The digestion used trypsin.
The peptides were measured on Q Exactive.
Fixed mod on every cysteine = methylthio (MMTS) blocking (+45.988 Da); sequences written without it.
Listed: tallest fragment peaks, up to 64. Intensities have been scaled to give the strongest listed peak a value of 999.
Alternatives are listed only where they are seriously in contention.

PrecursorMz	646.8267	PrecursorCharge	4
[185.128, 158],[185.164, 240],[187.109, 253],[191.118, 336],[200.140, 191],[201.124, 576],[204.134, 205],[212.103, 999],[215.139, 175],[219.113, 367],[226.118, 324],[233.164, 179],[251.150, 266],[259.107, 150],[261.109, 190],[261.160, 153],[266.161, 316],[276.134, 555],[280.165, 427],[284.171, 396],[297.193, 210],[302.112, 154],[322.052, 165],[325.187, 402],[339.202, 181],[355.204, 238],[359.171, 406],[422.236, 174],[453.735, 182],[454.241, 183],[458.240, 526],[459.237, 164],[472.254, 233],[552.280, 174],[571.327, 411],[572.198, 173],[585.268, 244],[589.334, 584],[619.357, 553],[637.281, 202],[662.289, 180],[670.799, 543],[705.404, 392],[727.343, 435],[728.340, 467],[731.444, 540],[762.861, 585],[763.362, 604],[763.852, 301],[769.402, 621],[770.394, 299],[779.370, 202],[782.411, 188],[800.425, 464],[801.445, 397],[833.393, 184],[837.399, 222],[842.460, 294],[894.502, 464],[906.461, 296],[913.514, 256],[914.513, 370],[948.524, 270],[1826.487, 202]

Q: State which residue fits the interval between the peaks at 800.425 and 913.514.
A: The interval measures 113.089 and matches leucine or isoleucine (L/I), residue mass 113.084.

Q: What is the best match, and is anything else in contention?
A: FQTVIPNIFAIGDCIHGPM(ox)LAHK - 99%

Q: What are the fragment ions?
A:
259.107  b2-NH3+
266.161  y2-H2O+
276.134  b2+
284.171  y2+
322.052  internal-GDC
325.187  internal-IPN
359.171  b3-H2O+
453.735  y8++
454.241  y8++ iso1
458.240  b4-H2O+
472.254  internal-PNIF
571.327  b5-H2O+
589.334  b5+
662.289  y12-NH3++
670.799  y12++
705.404  y7-CH4SO+
727.343  y13++
762.861  y14++
763.362  y14++ iso1
769.402  y7+
770.394  y21+++
800.425  b7+
842.460  y8-CH4SO+
906.461  y8+
913.514  b8+

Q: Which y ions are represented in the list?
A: y2, y7, y8, y12, y13, y14 and y21.

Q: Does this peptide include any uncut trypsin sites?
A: The peptide contains none.

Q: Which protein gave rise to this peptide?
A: dihydrolipoyl dehydrogenase (LOC103525038, A0A3Q0IP13), residues 673 to 695.